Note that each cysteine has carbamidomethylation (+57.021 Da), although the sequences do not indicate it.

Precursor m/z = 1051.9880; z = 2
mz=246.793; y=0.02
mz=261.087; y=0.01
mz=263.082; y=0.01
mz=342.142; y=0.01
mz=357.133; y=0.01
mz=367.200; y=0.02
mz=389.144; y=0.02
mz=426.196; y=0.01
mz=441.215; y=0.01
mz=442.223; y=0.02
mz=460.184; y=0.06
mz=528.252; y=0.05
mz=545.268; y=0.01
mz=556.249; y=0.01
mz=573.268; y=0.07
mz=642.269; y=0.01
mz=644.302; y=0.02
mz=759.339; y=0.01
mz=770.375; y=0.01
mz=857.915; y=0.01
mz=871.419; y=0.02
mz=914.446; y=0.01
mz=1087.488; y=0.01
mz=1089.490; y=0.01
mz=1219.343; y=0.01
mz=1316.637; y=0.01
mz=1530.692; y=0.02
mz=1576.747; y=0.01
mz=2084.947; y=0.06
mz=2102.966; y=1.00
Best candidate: MEQAIADSGLSETELSHER 50%; MEQAIADSGLSETEISHER 50%
Annotation, taking the likeliest candidate:
441.215: y3
528.252: y4
770.375: y6
871.419: y7
1087.488: y9
1530.692: y14
857.915: y16²⁺
261.087: b2
389.144: b3
460.184: b4
573.268: b5
644.302: b6
759.339: b7
556.249: b5-NH3
545.268: a5
442.223: int(EQAI)

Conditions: In terms of species, the sample is from Caulobacter vibrioides NA1000. Conditions of this sample: strain: NA1000; material: whole cells. The protease used was trypsin. Tandem mass spectra were obtained on timsTOF Pro.